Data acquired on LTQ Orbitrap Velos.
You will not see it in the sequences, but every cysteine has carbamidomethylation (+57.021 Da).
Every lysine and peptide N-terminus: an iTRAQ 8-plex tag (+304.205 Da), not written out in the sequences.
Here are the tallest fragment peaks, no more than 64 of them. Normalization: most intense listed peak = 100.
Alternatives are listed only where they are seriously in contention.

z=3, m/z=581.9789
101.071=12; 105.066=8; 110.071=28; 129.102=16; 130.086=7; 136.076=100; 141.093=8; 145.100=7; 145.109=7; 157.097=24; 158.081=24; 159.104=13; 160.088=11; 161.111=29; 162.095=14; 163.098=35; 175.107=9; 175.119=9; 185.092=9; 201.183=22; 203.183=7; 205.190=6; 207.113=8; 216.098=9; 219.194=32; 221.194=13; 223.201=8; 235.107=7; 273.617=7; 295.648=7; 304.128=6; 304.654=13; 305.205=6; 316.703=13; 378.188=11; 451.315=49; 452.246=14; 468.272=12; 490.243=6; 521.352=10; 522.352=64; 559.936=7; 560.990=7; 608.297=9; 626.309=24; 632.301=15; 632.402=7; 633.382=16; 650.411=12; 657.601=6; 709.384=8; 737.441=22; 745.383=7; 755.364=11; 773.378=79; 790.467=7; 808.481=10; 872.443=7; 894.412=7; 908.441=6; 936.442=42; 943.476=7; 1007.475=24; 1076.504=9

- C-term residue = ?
  That is lysine (K).

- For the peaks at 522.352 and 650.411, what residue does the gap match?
  Peak-to-peak difference 128.059; matches glutamine (Q), residue mass 128.059.

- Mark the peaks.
  y1 +K	451.315
y2 +A	522.352
y3 +Q	650.411
y4 +S	737.441
y5 +A	808.481
b1 +M(ox)	452.246
b3 +SS	626.309
b4 +F	773.378
b5 +Y	936.442
b6 +A	1007.475
y3-18	632.402
y3-17	633.382
y5-18	790.467
b3-18	608.297
b4-64	709.384
b4-18	755.364
b5-64	872.443
b6-64	943.476
b7-18	1076.504
a4	745.383
a5	908.441
internal-SF-28	207.113
internal-SQ	216.098
internal-SF	235.107
imm Q	101.071
imm Y	136.076

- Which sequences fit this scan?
    M(ox)SSFYASQAK: 0.99

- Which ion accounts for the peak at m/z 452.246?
  mz=452.246; ion=b1; description=the first residue (M), charge 1+

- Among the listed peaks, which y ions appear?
  y1, y2, y3, y4 and y5.